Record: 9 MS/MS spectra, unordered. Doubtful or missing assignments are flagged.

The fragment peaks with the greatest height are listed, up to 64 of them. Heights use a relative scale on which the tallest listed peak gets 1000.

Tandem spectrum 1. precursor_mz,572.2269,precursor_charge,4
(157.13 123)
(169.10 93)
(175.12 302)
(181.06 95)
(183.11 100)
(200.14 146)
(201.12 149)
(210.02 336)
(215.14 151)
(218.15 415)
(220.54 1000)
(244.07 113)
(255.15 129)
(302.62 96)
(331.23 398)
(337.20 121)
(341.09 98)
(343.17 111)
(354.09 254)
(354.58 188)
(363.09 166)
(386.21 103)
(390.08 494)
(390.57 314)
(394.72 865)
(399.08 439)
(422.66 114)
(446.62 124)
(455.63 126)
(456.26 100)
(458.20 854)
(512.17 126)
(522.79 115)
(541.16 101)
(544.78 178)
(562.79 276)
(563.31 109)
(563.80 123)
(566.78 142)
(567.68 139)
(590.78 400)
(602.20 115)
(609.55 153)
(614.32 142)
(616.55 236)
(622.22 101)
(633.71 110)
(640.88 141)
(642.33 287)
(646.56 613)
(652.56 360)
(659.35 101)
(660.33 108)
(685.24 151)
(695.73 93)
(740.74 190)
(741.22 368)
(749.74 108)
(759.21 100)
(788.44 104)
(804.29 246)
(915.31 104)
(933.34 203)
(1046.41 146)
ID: EC(cam)C(cam)HGDLLEC(cam)ADDRADLAK plus a calcium ion in place of two protons (+37.947 Da), site not determined
Confidence in the match: low, 40%
Competing matches: nothing close
Marked peaks: y2-H2O at 200.14 | y2-NH3 at 201.12 | y2 at 218.15 | y3 at 331.23 | y6++ at 337.20 | internal-DRA at 343.17 | b6-H2O++ at 390.08 | y7++ at 394.72 | b6++ at 399.08 | b7-H2O++ at 446.62 | b7++ at 455.63 | internal-RADL at 456.26 | internal-ADDR at 458.20 | b8++ at 512.17 | b9-H2O++ at 567.68 | b16+++ at 652.56 | b12-H2O++ at 740.74 | b12++ at 749.74

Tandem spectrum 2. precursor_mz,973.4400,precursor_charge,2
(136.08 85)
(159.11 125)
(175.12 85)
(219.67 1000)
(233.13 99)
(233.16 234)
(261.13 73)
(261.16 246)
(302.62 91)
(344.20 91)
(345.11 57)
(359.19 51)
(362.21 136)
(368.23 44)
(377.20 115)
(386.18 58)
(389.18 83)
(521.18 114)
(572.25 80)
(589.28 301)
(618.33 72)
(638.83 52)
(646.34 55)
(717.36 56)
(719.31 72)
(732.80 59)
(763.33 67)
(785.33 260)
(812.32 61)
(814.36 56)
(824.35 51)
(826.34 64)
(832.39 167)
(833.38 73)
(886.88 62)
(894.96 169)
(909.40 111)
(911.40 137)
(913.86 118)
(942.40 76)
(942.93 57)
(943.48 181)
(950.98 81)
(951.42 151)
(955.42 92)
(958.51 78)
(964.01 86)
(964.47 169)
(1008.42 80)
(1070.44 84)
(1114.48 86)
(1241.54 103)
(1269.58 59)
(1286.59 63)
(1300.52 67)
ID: LFTFHADIC(cam)TLPDTEK + a calcium ion in place of two protons (+37.947 Da) (site open)
Confidence in the match: low, 40%
Competing matches: nothing close
Marked peaks: a2 at 233.16 | b2 at 261.16 | b3-H2O at 344.20 | y3-H2O at 359.19 | b3 at 362.21 | y3 at 377.20 | internal-TFH at 386.18 | b5 at 646.34 | b6 at 717.36 | y12++ at 719.31 | b13++ at 785.33 | y7-NH3 at 824.35 | b7 at 832.39 | y9 at 1114.48 | y11 at 1300.52

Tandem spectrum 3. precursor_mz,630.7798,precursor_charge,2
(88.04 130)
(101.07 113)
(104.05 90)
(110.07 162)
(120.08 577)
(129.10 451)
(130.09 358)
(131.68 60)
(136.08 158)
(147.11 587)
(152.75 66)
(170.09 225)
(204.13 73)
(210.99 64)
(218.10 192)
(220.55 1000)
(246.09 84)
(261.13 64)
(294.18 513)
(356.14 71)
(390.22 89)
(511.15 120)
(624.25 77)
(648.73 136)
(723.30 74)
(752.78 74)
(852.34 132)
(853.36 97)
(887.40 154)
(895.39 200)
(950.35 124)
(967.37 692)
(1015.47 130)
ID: NMQDLVEDFK with a sodium ion in place of a proton (+21.982 Da) (unlocalised)
Confidence in the match: fairly high, 90%
Competing matches: nothing close
Protein: Keratin, type II cytoskeletal 5 (KRT5, P13647)
Marked peaks: imm(D) at 88.04 | imm(Q) at 101.07 | imm(M) at 104.05 | imm(F) at 120.08 | y1-H2O at 129.10 | y1-NH3 at 130.09 | y1 at 147.11 | a2 at 218.10 | b2 at 246.09 | y2 at 294.18 | b3-H2O at 356.14 | b4 at 511.15 | b5 at 624.25 | b7 at 852.34 | y7 at 887.40 | b8-NH3 at 950.35 | b8 at 967.37 | y8 at 1015.47

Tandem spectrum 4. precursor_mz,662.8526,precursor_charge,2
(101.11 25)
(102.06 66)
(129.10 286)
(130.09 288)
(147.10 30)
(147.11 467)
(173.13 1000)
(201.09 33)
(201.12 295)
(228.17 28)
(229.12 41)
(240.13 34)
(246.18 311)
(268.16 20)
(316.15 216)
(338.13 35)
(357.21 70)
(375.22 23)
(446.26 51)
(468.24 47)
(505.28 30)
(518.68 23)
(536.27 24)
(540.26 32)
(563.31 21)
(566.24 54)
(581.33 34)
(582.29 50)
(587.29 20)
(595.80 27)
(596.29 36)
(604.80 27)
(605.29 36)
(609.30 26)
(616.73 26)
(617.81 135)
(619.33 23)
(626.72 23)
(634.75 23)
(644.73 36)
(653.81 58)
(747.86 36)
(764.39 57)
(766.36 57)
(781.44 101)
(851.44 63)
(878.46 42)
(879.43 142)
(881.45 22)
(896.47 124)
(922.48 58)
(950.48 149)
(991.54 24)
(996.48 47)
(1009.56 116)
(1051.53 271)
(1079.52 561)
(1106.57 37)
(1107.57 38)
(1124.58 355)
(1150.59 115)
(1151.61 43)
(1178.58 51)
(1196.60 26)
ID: SLDLDSIIAEVK with a sodium ion in place of a proton (+21.982 Da) (unlocalised)
Confidence in the match: fairly high, 90%
Competing matches: nothing close
Protein: Keratin, type II cytoskeletal 1 (KRT1, P04264)
Marked peaks: imm(K) at 101.11 | imm(E) at 102.06 | y1-H2O at 129.10 | y1-NH3 at 130.09 | y1 at 147.11 | a2 at 173.13 | internal-AE at 201.09 | b2 at 201.12 | y2-H2O at 228.17 | internal-LD at 229.12 | y2 at 246.18 | b3 at 316.15 | internal-LD(na)S at 338.13 | y3-H2O at 357.21 | y3 at 375.22 | y4 at 446.26 | y9++ at 505.28 | b5 at 566.24 | b7 at 766.36 | y8-H2O at 878.46 | y8 at 896.47 | a9 at 922.48 | b9 at 950.48 | y9-H2O at 991.54 | y9 at 1009.56 | a10 at 1051.53 | b10 at 1079.52 | y10-H2O at 1106.57 | y10-H2O 13C at 1107.57 | y10 at 1124.58 | a11 at 1150.59 | b11 at 1178.58

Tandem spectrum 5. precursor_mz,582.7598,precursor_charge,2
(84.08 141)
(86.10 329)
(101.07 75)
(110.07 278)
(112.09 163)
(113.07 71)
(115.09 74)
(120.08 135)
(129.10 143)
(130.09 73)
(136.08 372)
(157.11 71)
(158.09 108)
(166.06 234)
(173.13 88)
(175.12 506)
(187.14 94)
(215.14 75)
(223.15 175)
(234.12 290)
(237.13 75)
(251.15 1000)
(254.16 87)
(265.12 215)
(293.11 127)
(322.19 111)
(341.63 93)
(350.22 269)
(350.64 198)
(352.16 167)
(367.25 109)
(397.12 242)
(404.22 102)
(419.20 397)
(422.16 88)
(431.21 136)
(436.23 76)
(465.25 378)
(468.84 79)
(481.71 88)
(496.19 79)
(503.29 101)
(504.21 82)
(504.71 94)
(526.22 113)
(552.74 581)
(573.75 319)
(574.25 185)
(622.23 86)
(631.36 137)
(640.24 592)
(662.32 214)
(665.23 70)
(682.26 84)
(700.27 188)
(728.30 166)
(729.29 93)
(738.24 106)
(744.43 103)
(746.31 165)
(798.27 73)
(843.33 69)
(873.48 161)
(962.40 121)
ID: no confident match

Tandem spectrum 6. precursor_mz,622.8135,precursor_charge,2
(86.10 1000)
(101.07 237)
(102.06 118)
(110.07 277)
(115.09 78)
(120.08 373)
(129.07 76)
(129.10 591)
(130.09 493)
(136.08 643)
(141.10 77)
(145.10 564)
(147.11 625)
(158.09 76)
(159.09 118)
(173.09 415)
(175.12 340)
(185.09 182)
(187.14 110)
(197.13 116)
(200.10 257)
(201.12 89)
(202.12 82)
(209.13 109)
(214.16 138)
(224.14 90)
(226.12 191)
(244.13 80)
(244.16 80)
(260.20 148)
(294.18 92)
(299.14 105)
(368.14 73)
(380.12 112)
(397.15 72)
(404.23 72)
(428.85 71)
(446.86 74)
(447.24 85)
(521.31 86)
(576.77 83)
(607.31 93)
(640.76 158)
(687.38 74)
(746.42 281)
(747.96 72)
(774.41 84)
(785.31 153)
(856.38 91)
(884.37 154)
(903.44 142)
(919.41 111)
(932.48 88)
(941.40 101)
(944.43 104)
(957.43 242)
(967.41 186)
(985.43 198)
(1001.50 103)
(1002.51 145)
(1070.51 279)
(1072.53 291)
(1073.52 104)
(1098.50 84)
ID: TAAENEFVTLK with a sodium ion in place of a proton (+21.982 Da); the site is not settled
Confidence in the match: fairly high, 90%
Competing matches: nothing close
Marked peaks: imm(L/I) at 86.10 | imm(E) at 102.06 | imm(F) at 120.08 | y1-H2O at 129.10 | y1-NH3 at 130.09 | a2 at 145.10 | y1 at 147.11 | b2 at 173.09 | internal-VT at 201.12 | b3-H2O at 226.12 | b3 at 244.13 | y2 at 260.20 | b7 at 785.31 | a8 at 856.38 | b8 at 884.37 | a9 at 957.43 | b9-H2O at 967.41 | b9 at 985.43 | y8 at 1001.50 | a10 at 1070.51 | y9 at 1072.53 | b10 at 1098.50

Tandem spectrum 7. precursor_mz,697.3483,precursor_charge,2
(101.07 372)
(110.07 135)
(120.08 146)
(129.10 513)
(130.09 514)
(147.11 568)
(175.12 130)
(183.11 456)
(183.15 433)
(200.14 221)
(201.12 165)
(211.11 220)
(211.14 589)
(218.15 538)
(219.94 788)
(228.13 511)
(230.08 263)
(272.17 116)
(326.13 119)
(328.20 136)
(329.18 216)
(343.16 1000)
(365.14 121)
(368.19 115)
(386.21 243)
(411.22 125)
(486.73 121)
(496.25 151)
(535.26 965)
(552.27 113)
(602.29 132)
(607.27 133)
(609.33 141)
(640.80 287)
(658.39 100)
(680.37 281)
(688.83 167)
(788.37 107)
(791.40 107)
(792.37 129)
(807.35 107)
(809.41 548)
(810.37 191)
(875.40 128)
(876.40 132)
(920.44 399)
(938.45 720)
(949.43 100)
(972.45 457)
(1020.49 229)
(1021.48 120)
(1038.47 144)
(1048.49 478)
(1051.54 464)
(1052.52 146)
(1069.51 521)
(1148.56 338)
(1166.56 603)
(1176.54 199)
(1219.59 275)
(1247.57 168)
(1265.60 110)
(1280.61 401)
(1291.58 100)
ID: LNDLEEALQQAK with a sodium ion in place of a proton (+21.982 Da); the site is not settled
Confidence in the match: fairly high, 90%
Competing matches: nothing close
Protein: Keratin, type II cytoskeletal 2 epidermal (KRT2, P35908)
Marked peaks: imm(Q) at 101.07 | y1-H2O at 129.10 | y1-NH3 at 130.09 | y1 at 147.11 | a2 at 200.14 | y2-NH3 at 201.12 | b2-NH3 at 211.11 | y2 at 218.15 | b2 at 228.13 | internal-ND at 230.08 | b3-NH3 at 326.13 | y3-H2O at 328.20 | y3-NH3 at 329.18 | b3 at 343.16 | y11++ at 640.80 | y6 at 658.39 | precursor-NH3++ at 688.83 | y7-H2O at 791.40 | y7-NH3 at 792.37 | b7 at 807.35 | y7 at 809.41 | b8 at 920.44 | y8 at 938.45 | b9 at 1048.49 | y9 at 1051.54 | y10-H2O at 1148.56 | y10 at 1166.56 | b10 at 1176.54 | a11 at 1219.59 | b11 at 1247.57 | y11 at 1280.61

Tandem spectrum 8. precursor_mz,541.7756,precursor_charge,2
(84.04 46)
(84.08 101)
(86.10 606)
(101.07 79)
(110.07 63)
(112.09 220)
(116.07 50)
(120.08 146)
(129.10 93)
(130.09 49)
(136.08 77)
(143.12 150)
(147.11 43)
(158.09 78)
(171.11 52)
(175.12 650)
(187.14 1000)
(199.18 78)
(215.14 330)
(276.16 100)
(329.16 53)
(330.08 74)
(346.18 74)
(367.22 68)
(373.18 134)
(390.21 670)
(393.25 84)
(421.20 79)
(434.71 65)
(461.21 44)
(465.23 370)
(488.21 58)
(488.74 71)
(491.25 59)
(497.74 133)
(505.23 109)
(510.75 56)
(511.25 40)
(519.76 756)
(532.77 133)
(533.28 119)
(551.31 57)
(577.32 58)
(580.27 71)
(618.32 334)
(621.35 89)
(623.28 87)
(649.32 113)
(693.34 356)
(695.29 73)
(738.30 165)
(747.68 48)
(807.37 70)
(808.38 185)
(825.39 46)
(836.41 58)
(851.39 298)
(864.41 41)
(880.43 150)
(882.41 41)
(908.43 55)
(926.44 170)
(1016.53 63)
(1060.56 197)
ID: TLLDIDNTR, carrying a sodium ion in place of a proton (+21.982 Da) at an undetermined site
Confidence in the match: fairly high, 90%
Competing matches: nothing close
Protein: Keratin, type I cytoskeletal 9 (KRT9, P35527)
Marked peaks: imm(L/I) at 86.10 | imm(R-NH3) at 112.09 | y1-NH3 at 158.09 | y1 at 175.12 | a2 at 187.14 | b2 at 215.14 | y2 at 276.16 | y3-NH3 at 373.18 | y3 at 390.21 | y7++ at 434.71 | b4 at 465.23 | y4-NH3 at 488.21 | y8++ at 491.25 | y4 at 505.23 | precursor-H2O++ at 532.77 | y5 at 618.32 | b6 at 693.34 | y6-NH3 at 738.30 | b7 at 807.37 | y7-NH3 at 851.39 | a8 at 880.43 | b8 at 908.43

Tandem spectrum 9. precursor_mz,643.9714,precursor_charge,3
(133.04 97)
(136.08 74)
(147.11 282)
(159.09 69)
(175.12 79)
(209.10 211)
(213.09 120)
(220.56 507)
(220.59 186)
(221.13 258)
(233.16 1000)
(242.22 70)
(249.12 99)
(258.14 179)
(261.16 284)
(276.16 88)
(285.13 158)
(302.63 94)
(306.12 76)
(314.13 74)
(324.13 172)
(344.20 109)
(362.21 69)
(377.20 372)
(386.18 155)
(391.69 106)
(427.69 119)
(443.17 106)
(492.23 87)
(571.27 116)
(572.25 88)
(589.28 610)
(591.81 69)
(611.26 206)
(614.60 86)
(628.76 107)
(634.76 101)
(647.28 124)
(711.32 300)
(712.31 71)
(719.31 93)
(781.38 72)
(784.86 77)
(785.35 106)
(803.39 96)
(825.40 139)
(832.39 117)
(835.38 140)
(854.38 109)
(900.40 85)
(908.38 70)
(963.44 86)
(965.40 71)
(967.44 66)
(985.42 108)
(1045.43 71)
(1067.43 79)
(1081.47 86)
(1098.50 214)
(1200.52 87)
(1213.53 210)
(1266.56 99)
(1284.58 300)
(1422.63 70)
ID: LFTFHADIC(cam)TLPDTEK and a sodium ion in place of a proton (+21.982 Da), position not fixed by the fragments
Confidence in the match: fairly high, 90%
Competing matches: nothing close
Protein: Albumin (ALB, P02769)
Marked peaks: imm(C(cam)) at 133.04 | y1 at 147.11 | internal-HA at 209.10 | internal-FT-CO at 221.13 | a2 at 233.16 | internal-FT at 249.12 | y2-H2O at 258.14 | b2 at 261.16 | y2 at 276.16 | internal-FH at 285.13 | internal-HAD at 324.13 | b3-H2O at 344.20 | b3 at 362.21 | y3 at 377.20 | internal-TFH at 386.18 | y5 at 611.26 | y12++ at 711.32 | y13++ at 784.86 | y7 at 825.40 | b7 at 832.39 | y14++ at 835.38 | y15-NH3++ at 900.40 | y8 at 985.42 | y9-NH3 at 1081.47 | y9 at 1098.50 | y10 at 1213.53 | y11-H2O at 1266.56 | y11 at 1284.58

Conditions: Source species: Plasmodium falciparum 3D7. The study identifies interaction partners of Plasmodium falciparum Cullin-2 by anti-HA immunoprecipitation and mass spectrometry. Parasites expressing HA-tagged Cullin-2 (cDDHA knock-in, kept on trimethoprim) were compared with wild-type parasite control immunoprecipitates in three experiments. Sample conditions: material: asexual blood-stage parasites (saponin-isolated); extract: anti-HA immunoprecipitate. Proteolytic enzyme: trypsin. Recorded with HCD fragmentation (instrument: Q Exactive HF).